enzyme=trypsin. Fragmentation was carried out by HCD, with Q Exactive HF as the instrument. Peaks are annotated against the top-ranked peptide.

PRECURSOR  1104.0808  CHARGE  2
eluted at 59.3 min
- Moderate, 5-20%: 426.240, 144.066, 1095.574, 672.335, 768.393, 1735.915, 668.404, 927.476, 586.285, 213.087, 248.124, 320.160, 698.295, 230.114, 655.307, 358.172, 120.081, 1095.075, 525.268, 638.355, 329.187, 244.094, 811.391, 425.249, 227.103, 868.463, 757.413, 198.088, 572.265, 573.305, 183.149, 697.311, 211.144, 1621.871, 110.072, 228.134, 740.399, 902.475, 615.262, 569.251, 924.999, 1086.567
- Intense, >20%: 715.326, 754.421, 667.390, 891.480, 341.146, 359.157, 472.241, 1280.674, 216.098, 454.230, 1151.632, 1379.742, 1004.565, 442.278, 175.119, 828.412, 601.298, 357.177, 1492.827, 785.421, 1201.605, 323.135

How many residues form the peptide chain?
Its length is 19 residues.

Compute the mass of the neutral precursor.
It is 2206.147 Da, since (m/z − 1.00728) × 2 gives that value.

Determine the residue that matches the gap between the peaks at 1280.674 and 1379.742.
The interval measures 99.068 and matches valine (V), residue mass 99.068.

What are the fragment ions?
  715.33 b6
  754.42 y7
  667.39 y6
  891.48 y8
  341.15 b3-H2O
  359.16 b3
  472.24 b4
  1280.67 y11
  216.10 int(SQ)
  454.23 b4-H2O
  1151.63 y10
  1379.74 y12
  1004.57 y9
  442.28 y4
  175.12 y1
  828.41 b7
  357.18 int(LNE)
  1492.83 y13
  144.07 b1
  1095.57 prec-NH3(2+)
  1735.92 y15
  927.48 b8
  586.29 b5
  213.09 b2-H2O
  698.30 b6-NH3
  120.08 immonium F
  1095.08 prec-H2O(2+)
  244.09 int(NE)
  811.39 b7-NH3
  425.25 y4-NH3
  868.46 y15(2+)
  198.09 int(SQ-H2O)
  697.31 b6-H2O
  1621.87 y14
  110.07 immonium H
  228.13 int(LN)
  569.25 b5-NH3
  925.00 y16(2+)

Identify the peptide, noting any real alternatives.
#1 (+42.01)-TSQLNELVEFLHSPQPAVR - 99%

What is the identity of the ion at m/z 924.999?
The peak at m/z 924.999 belongs to y16(2+), i.e. the last 16 residues (LNELVEFLHSPQPAVR), charge 2+.